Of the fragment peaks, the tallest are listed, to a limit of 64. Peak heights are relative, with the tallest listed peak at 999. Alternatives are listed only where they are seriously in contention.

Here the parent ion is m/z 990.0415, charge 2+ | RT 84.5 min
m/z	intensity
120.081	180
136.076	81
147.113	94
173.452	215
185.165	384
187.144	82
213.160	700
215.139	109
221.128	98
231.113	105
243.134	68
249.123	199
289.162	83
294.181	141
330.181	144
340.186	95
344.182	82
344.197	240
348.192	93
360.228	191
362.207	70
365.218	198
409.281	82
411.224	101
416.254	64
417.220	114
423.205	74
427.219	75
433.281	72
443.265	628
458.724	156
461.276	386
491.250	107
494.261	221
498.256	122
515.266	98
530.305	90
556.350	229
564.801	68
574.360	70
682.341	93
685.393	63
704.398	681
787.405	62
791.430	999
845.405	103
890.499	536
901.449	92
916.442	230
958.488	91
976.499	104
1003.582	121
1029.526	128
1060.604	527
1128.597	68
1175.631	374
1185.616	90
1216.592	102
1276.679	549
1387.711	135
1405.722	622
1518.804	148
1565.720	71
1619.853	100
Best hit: IVFTIETDGLVSPIEAFK
Match confidence: confident, 99%
Elemental formula: C93H147N19O28; Theoretical neutral mass: 1978.0663 Da; Order not shown by the fragments: I1-V2, P13-I14
Matched peaks: F immonium at 120.081; y1 at 147.113; a2 at 185.165; int TI-28 at 187.144; b2 at 213.160; int TI at 215.139; int FT-28 at 221.128; int FT-18 at 231.113; int IE at 243.134; int FT at 249.123; y2 at 294.181; int PIE at 340.186; int TIE at 344.182; int FTI-18 at 344.197; y3-17 at 348.192; b3 at 360.228; int FTI at 362.207; y3 at 365.218; int PIEA at 411.224; int SPIE at 427.219; a4 at 433.281; b4-18 at 443.265; b4 at 461.276; int FTIE at 491.250; y4 at 494.261; b5-18 at 556.350; b5 at 574.360; b6-18 at 685.393; y6 at 704.398; y7 at 791.430; y8 at 890.499; b9-18 at 958.488; b9 at 976.499; y9 at 1003.582; y10 at 1060.604; y11 at 1175.631; y12 at 1276.679; y13-18 at 1387.711; y13 at 1405.722; y14 at 1518.804; y15 at 1619.853

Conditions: Species in the dataset: Sulfurospirillum multivorans and Sulfurospirillum cavolei NBRC 109482. Conditions of this sample: material: cells; extract: crude extract, short SDS gel cleanup. The digesting enzyme was trypsin. Recorded with HCD fragmentation (instrument: Orbitrap Fusion).